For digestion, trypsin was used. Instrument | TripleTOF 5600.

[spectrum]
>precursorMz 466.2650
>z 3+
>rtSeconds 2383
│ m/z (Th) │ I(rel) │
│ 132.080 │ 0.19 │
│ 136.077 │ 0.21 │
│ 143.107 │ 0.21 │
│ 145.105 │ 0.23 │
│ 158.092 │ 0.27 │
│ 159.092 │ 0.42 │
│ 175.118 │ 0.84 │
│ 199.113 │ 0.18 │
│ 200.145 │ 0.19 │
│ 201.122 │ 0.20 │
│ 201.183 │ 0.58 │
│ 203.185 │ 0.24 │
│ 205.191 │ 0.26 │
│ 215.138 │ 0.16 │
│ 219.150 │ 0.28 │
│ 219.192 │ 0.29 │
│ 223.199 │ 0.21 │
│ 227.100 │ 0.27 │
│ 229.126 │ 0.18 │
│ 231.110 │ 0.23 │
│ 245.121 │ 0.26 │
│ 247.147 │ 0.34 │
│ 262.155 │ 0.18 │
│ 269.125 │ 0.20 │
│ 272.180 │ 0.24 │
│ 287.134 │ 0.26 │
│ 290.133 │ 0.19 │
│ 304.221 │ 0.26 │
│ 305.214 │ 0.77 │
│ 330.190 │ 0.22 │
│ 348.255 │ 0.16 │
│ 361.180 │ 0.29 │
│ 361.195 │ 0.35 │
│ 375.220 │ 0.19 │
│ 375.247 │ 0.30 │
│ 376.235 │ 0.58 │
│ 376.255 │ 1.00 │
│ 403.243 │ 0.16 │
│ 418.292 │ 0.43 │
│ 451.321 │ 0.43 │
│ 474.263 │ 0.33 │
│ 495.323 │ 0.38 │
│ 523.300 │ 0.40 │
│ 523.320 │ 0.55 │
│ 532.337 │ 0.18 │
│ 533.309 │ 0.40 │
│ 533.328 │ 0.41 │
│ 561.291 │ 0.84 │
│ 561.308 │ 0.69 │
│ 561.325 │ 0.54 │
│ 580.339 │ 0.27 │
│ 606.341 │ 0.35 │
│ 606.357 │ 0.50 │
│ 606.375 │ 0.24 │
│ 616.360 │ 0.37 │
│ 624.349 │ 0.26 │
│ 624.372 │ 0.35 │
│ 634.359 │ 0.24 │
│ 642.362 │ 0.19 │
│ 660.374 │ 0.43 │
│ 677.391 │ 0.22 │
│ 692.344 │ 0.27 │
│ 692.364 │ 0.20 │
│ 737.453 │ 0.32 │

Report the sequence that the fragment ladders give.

Neutral mass 1395.773 Da (precursor m/z 466.2650, 3+).

For the y series, read from the C-terminus and start from water plus a proton (19.018):
y1 175.118: +156.100 = R
y? 474.263: +299.145 = a gap, perhaps L/I + W
y? 561.291: +87.028 = S
y? 660.374: +99.083 = V
How far from the last y ion to MH+? 736.41 = unidentified residues

b ladder (N-terminus first), start = proton (1.007):
b1 376.255: +375.248 = A with the terminal +304.21
b2 523.320: +147.065 = F
b3 624.372: +101.052 = T
b4 737.453: +113.081 = L/I

Result: (itraq8)-AFTLVS{299.145}R, incomplete where a mass is shown. Any L could be I.

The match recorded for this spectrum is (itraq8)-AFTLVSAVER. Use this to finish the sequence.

AVE accounts for the 299.145 gap (calc. 299.148).
Peptide mass: 1395.803 Da (calculated).

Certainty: confident
Explained peaks:
158.092 → y1-NH3+
175.118 → y1+
229.126 → y4-NH3++
287.134 → y2-NH3+
305.214 → intact tag
348.255 → a1+
376.255 → b1+
474.263 → y4+
495.323 → a2+
523.320 → b2+
561.291 → y5+
606.357 → b3-H2O+
624.372 → b3+
642.362 → y6-H2O+
660.374 → y6+
737.453 → b4+